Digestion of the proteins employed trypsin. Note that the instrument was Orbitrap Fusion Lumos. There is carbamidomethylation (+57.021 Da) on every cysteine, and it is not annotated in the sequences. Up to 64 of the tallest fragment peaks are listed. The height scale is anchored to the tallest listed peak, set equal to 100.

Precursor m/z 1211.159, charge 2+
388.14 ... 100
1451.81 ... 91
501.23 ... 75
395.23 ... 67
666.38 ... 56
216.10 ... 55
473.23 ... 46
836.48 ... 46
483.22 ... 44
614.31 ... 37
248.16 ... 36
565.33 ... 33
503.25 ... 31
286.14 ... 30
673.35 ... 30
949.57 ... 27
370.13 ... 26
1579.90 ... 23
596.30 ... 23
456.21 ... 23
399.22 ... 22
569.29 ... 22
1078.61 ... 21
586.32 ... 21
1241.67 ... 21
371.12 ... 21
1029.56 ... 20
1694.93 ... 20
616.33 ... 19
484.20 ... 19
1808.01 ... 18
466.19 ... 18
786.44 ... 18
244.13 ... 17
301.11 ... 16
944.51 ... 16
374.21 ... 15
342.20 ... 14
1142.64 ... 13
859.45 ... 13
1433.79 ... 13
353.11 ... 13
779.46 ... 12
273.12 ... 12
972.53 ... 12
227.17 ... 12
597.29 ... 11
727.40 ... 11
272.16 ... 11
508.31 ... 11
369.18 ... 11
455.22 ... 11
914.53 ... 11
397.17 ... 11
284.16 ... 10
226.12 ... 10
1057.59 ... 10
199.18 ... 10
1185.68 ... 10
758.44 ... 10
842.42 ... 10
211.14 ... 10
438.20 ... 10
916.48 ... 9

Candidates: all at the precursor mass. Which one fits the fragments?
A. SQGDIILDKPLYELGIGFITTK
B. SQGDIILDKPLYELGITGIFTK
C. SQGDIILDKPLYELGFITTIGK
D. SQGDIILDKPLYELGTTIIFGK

Chosen: B (SQGDIILDKPLYELGITGIFTK).

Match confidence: 99%
Interpreted peaks:
- 199.18: II-CO internal
- 211.14: PL internal
- 216.10: b_2
- 227.17: II internal
- 244.13: DK internal
- 248.16: y_2
- 272.16: GIT internal
- 273.12: b_3
- 286.14: GDI internal
- 301.11: QGD internal
- 342.20: DII internal
- 370.13: b_4-H2O
- 371.12: b_4-NH3
- 374.21: PLY internal
- 388.14: b_4
- 395.23: y_3
- 399.22: GDII internal
- 473.23: a_5
- 483.22: b_5-H2O
- 484.20: b_5-NH3
- 501.23: b_5
- 503.25: PLYE internal
- 508.31: y_4
- 565.33: y_5
- 586.32: a_6
- 596.30: b_6-H2O
- 597.29: b_6-NH3
- 614.31: b_6
- 616.33: PLYEL internal
- 666.38: y_6
- 673.35: PLYELG internal
- 727.40: b_7
- 779.46: y_7
- 836.48: y_8
- 842.42: b_8
- 949.57: y_9
- 1078.61: y_10
- 1241.67: y_11
- 1433.79: y_13-H2O
- 1451.81: y_13
- 1579.90: y_14
- 1694.93: y_15
- 1808.01: y_16